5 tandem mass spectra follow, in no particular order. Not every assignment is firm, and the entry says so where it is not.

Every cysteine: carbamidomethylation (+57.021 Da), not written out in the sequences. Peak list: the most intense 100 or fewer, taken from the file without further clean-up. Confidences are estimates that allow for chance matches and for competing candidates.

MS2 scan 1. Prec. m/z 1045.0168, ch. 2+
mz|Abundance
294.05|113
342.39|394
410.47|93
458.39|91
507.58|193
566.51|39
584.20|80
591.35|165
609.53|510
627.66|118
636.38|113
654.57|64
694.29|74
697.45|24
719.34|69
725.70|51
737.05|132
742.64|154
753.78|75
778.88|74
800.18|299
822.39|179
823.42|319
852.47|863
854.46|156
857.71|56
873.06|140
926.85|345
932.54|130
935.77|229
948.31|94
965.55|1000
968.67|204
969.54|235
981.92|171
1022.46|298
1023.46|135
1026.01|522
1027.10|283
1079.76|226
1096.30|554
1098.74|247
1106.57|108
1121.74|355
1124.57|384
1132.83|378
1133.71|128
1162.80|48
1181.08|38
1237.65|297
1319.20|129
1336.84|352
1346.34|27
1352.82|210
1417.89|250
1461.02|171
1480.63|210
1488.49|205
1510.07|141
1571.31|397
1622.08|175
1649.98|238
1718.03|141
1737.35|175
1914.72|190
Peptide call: [+26.0157]-LSLQDAVSQGVIDQDM[+15.9949]ATR (very likely)
Calculated mass: 2088.0157 Da
Intensity explained: 42%
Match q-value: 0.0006
Peak annotations: 566.51 is b5-NH3; 591.35 is y5-H2O; 609.53 is y5; 636.38 is b6-H2O; 654.57 is b6; 719.34 is y6-H2O; 725.70 is a7; 822.39 is b8-H2O; 823.42 is b8-NH3; 852.47 is y7; 965.55 is y8; 968.67 is b9; 1106.57 is b11-H2O; 1121.74 is y10; 1124.57 is b11; 1237.65 is b12; 1336.84 is y12; 1352.82 is b13; 1417.89 is y13-H2O; 1480.63 is b14; 1622.08 is y15

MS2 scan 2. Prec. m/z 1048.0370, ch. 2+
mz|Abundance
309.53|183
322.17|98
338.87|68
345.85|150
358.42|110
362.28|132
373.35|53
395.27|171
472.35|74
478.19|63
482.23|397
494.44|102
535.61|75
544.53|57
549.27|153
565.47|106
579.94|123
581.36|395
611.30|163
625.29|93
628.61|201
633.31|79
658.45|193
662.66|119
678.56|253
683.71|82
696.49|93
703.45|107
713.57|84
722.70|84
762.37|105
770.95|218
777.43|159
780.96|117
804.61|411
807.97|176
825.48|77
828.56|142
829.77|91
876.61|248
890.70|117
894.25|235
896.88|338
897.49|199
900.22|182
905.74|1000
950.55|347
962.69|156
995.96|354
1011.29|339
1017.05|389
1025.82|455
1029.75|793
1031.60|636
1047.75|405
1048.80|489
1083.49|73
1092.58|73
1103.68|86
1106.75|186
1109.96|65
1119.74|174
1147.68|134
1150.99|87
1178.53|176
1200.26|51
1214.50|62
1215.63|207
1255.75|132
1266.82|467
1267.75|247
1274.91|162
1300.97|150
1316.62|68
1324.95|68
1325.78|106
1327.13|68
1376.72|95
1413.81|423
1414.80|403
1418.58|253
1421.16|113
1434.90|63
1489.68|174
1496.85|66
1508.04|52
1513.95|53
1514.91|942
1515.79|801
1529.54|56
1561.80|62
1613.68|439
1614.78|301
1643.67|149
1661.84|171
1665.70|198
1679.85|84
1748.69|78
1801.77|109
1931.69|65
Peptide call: VADPVVTFCETVVE[+14.0157]TSSLK (likely)
Peak annotations: 482.23 is b5; 535.61 is y5; 581.36 is b6; 678.56 is y6; 777.43 is y7; 876.61 is y8; 905.74 is y16^2; 1106.75 is y10; 1266.82 is y11; 1267.75 is y11 isotope; 1413.81 is y12; 1414.80 is y12 isotope; 1496.85 is y13-H2O; 1514.91 is y13; 1515.79 is y13 isotope; 1613.68 is y14; 1614.78 is y14 isotope; 1661.84 is b15; 1748.69 is b16

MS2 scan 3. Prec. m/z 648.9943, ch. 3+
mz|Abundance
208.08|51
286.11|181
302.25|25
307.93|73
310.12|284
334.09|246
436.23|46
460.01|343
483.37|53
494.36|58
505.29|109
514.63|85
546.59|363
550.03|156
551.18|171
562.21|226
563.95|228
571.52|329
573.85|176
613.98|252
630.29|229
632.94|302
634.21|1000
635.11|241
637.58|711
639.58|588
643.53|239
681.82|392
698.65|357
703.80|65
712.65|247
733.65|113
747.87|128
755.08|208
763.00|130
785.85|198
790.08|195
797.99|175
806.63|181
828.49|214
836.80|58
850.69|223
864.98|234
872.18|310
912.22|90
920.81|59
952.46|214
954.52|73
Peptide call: no confident match

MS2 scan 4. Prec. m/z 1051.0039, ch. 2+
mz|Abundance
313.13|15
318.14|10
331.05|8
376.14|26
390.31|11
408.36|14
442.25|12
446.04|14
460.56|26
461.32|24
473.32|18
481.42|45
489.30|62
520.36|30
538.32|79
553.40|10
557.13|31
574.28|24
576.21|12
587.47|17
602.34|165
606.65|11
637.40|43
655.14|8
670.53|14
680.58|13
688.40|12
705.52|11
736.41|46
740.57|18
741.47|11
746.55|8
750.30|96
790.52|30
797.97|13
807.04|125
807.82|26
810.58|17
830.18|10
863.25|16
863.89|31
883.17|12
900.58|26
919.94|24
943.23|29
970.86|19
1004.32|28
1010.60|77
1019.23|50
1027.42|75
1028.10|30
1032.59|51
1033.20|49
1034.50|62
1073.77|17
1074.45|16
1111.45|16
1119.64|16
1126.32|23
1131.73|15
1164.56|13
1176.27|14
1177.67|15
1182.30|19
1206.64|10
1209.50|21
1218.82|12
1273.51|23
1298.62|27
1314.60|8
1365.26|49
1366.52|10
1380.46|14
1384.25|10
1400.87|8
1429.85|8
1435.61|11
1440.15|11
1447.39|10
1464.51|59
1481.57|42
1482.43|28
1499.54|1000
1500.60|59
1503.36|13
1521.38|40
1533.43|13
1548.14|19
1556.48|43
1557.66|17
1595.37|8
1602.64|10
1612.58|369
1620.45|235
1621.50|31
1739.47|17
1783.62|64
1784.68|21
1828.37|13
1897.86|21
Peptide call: DM[+15.9949]IILPEM[+31.9898]VGSMVGVYNGK (very likely)
Calculated mass: 2099.9941 Da
Intensity explained: 59%
Peak annotations: 376.14 is b3; 489.30 is b4; 574.28 is a5; 602.34 is b5; 736.41 is y7; 750.30 is y14^2; 807.04 is y15^2; 919.94 is y17^2; 1273.51 is y12; 1464.51 is b13; 1481.57 is y14-H2O; 1499.54 is y14; 1500.60 is y14 isotope; 1521.38 is b14; 1612.58 is y15; 1620.45 is b15; 1621.50 is b15 isotope; 1783.62 is b16; 1784.68 is b16 isotope; 1897.86 is b17

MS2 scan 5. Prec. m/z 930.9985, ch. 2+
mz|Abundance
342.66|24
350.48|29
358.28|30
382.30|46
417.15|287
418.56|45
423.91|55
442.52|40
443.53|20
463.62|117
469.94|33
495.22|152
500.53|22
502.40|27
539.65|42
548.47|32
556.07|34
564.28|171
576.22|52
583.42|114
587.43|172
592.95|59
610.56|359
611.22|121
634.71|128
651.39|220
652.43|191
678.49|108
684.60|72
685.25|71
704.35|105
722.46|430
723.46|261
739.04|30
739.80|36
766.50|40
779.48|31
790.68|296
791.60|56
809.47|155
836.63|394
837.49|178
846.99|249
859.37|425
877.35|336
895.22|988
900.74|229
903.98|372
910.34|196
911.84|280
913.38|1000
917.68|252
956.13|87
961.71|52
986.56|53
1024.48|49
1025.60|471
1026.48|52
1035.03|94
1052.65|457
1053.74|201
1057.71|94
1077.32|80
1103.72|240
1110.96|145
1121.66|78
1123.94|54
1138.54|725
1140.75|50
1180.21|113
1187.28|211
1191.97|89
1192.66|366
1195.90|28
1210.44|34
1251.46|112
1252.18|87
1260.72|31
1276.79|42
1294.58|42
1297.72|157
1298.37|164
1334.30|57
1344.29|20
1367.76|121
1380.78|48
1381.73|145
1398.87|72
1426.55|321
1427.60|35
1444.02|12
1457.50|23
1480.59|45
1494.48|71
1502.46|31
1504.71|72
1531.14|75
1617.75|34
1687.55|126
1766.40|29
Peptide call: [+26.0157]-PILLFLIDTSASM[+15.9949]NQR (very likely)
Calculated mass: 1859.9815 Da
Intensity explained: 36%
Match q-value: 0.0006
Peak annotations: 350.48 is b3; 417.15 is y3; 463.62 is b4; 564.28 is y4; 610.56 is b5; 651.39 is y5; 704.35 is y6-H2O; 722.46 is y6; 809.47 is y7; 836.63 is b7; 837.49 is b7 isotope; 910.34 is y8; 1025.60 is y9; 1026.48 is y9 isotope; 1052.65 is b9; 1053.74 is b9 isotope; 1138.54 is y10; 1192.66 is b11-H2O; 1251.46 is y11; 1297.72 is b12; 1380.78 is y12-H2O; 1381.73 is y12-NH3; 1398.87 is y12

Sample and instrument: Sample source (organism): Homo sapiens. enzyme=trypsin. The fragment scans are low resolution (about ±0.5 m/z).